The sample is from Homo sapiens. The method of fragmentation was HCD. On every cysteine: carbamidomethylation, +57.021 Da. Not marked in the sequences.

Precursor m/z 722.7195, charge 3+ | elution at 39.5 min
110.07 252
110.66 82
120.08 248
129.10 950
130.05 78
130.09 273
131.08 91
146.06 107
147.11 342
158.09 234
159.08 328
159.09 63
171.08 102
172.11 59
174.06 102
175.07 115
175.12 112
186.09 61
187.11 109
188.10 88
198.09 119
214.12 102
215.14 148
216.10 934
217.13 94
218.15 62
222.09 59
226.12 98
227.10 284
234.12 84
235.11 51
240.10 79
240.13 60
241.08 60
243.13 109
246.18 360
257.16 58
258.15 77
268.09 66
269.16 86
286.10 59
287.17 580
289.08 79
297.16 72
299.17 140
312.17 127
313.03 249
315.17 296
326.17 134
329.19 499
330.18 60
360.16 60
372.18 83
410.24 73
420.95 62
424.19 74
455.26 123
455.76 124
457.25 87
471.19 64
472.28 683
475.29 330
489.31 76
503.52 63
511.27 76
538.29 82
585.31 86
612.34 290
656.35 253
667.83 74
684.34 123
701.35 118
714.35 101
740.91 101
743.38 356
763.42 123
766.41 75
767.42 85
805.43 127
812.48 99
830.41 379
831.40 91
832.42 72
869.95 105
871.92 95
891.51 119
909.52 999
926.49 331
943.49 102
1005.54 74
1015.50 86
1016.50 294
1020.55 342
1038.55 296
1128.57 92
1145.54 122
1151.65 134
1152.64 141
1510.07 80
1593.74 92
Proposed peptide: TGGVLEESNKIEPSLHSLQK
Conf.: near certain, 99%
Modified residues: none
Elemental formula: C93H156N26O33
Calculated mass: 2165.1328 Da
Matched intensity: 48%
Protein: Protein-lysine methyltransferase METTL21C (METTL21C, Q5VZV1)
Location: 38-57
Organism: Homo sapiens
Order not shown by the fragments: T1-G2, S8-K10, S14-L15, S17-Q19
Ions assigned: imm H (110.07) | y1-18 (129.10) | y1-17 (130.09) | a2 (131.08) | y1 (147.11) | b2 (159.08) | a3 (188.10) | b3-18 (198.09) | int(GGV) (214.12) | b3 (216.10) | y2-18 (257.16) | y2-17 (258.15) | a4 (287.17) | b4-18 (297.16) | b4 (315.17) | b5-18 (410.24) | y8^2 (455.26) | y8^2 13C (455.76) | y4 (475.29) | y9-17^2 (511.27) | y5 (612.34) | y13^2 (740.91) | y14^2 (805.43) | y7 (812.48) | y15^2 (869.95) | y8-18 (891.51) | y8 (909.52) | y16^2 (926.49) | b10 (1015.50) | y9-18 (1020.55) | y9 (1038.55) | y10 (1151.65)